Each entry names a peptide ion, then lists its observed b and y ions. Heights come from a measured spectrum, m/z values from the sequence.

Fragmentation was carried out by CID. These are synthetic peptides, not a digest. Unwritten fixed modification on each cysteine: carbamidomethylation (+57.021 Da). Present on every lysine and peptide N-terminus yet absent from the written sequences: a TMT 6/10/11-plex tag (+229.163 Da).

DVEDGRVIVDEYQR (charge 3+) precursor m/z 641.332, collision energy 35
345.197 150 b1+
444.266 30 b2+
451.232 60 b6++
466.241 80 y3+
500.767 10 b7++
557.309 20 b8++
573.308 80 b3+
595.283 300 y4+
606.843 20 b9++
617.831 999 y10++
664.356 460 b10++
675.344 100 y11++
688.335 759 b4+
710.310 50 y5+
728.878 170 b11++
739.865 20 y12++
745.357 20 b5+
809.379 50 y6+
810.409 50 b12++
874.439 100 b13++
922.463 50 y7+
1021.531 70 y8+

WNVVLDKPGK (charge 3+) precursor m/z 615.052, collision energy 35
376.276 40 y1+
416.250 40 b1+
433.297 20 y2+
444.308 999 y4++
501.821 50 y5++
530.350 200 y3+
558.363 50 y6++
607.897 40 y7++
629.361 50 b3+
657.431 260 y8++
705.929 10 b8++
714.453 110 y9++
728.429 50 b4+
734.440 10 b9++
841.513 30 b5+
887.608 30 y4+
956.540 370 b6+

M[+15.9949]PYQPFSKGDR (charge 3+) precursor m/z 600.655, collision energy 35
175.119 80 y1+
347.167 20 y3+
352.716 20 y4++
377.206 150 b1+
396.232 30 y5++
469.766 60 y6++
474.258 10 b2+
518.293 160 y7++
582.322 120 y8++
637.322 40 b3+
663.854 20 y9++
704.425 20 y4+
712.380 639 y10++
727.399 50 b8++
755.910 30 b9++
765.380 110 b4+
791.457 200 y5+
813.424 999 b10++
938.526 10 y6+
1035.578 70 y7+

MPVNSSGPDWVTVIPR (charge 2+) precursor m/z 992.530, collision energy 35
361.211 310 b1+
385.256 70 y3+
458.263 20 b2+
484.324 30 y4+
557.332 100 b3+
585.372 110 y5+
671.375 110 b4+
684.440 60 y6+
758.407 90 b5+
812.428 70 y15++
845.439 100 b6+
870.520 999 y7+
902.460 90 b7+
1082.599 110 y9+
1114.540 689 b9+
1139.621 190 y10+
1226.653 160 y11+
1300.619 40 b10+
1313.685 140 y12+
1399.688 60 b11+
1427.728 140 y13+
1500.735 20 b12+
1526.796 30 y14+
1599.804 50 b13+
1623.849 779 y15+
1712.888 70 b14+
1809.941 10 b15+